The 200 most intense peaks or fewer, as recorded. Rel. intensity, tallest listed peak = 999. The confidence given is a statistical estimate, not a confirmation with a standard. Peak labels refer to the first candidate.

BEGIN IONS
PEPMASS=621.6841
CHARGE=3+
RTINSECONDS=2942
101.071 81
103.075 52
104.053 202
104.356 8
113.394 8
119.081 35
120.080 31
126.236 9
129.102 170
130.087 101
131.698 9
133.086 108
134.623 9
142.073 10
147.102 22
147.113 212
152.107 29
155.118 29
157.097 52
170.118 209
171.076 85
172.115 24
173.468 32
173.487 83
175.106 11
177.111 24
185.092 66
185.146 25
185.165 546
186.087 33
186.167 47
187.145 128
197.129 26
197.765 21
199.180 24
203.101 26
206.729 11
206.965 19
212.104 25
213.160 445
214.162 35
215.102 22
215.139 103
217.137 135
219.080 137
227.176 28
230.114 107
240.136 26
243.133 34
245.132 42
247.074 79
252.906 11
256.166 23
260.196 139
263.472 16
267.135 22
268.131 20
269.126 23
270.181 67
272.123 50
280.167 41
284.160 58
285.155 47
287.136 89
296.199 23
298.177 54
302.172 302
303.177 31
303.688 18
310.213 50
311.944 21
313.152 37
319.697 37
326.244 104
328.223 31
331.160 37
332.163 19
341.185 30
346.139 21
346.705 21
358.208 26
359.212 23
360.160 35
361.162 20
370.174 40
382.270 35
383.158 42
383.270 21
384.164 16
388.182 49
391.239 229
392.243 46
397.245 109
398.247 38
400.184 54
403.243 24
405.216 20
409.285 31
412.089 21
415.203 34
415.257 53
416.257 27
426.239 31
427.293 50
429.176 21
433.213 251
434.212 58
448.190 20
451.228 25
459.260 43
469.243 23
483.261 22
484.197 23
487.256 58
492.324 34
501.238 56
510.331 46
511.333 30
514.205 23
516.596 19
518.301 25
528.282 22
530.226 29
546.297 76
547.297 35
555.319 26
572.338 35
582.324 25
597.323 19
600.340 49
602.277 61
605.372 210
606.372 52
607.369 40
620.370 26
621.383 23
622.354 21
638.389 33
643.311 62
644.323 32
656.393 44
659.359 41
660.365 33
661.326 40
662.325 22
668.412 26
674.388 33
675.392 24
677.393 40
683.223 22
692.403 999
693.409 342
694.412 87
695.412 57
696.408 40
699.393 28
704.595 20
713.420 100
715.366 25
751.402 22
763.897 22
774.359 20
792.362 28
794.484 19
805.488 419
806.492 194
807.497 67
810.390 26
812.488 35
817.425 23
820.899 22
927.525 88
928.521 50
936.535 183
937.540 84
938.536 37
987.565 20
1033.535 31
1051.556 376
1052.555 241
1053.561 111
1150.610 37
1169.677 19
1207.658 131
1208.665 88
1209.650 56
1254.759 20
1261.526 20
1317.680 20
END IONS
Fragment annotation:
y1	147.113
y2	260.196
y3	391.239
y4	605.372
y5	692.403
y5++	346.705
y6	805.488
y6++	403.243
y7	936.535
y8	1051.556
y9	1150.610
y10	1207.658
b2	213.160
b3	326.244
b4	427.293
b6	656.393
b7	713.420
b8	812.488
b9	927.525
y1-H2O	129.102
y1-NH3	130.087
y5-H2O	674.388
y8-H2O	1033.535
y11-H2O	1317.680
y11-H2O++	659.359
y14-NH3++	817.425
b4-H2O	409.285
b5-H2O	510.331
b6-H2O	638.389
b8-H2O	794.484
a2	185.165
int GV	157.097
int QG	186.087
int LT-CO	187.145
int LT-H2O	197.129
int LL-CO	199.180
int TQ-H2O	212.104
int VD	215.102
int LT	215.139
int MI-CO	217.137
int DM-CO	219.080
int LL	227.176
int TQ	230.114
int MI	245.132
int DM	247.074
int TQG-H2O	269.126
int GVD	272.123
int SK(+86.04)-H2O	284.160
int QGV	285.155
int TQG	287.136
int SK(+86.04)	302.172
int LLT-H2O	310.213
int TTQ-H2O	313.152
int LLT	328.223
int TTQ	331.160
int MIS	332.163
int DMI	360.160
int TTQG	388.182
int ISK(+86.04)-H2O	397.245
int QGVD	400.184
int SK(+86.04)M-H2O	415.203
int ISK(+86.04)	415.257
int SK(+86.04)M	433.213
int MISK(+86.04)	546.297
Imm-Q	101.071
Imm-M	104.053
a2 isotope	186.167
b2 isotope	214.162
int SK(+86.04) isotope	303.177
y3 isotope	392.243
int ISK(+86.04)-H2O isotope	398.247
int ISK(+86.04) isotope	416.257
int SK(+86.04)M isotope	434.212
b5-H2O isotope	511.333
int MISK(+86.04) isotope	547.297
y4 isotope	606.372
y5-H2O isotope	675.392
y5 isotope	693.409
y5 2nd isotope	694.412
y5 3rd isotope	695.412
y6 isotope	806.492
y6 2nd isotope	807.497
b9 isotope	928.521
y7 isotope	937.540
y7 2nd isotope	938.536
y8 isotope	1052.555
y8 2nd isotope	1053.561
y10 isotope	1208.665
Best match: VLLTTQGVDMISK(+86.04)MLK 0.90
Molecular formula: C82H147N19O25S2
Precursor mass error: +2.6 ppm
Intensity explained: 75%
Backbone bonds with an ion: 13 of 15
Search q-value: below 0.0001
Protein match: Cytoplasmic dynein 1 heavy chain 1 (Dync1h1, Q9JHU4)
Location: 4328-4343
Organism: Mus musculus

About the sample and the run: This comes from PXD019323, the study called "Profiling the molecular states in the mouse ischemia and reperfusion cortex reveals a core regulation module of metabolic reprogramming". Organism(s): Mus musculus. The proteins had been digested by trypsin. Spectra from Q Exactive Plus, fragmentation method HCD.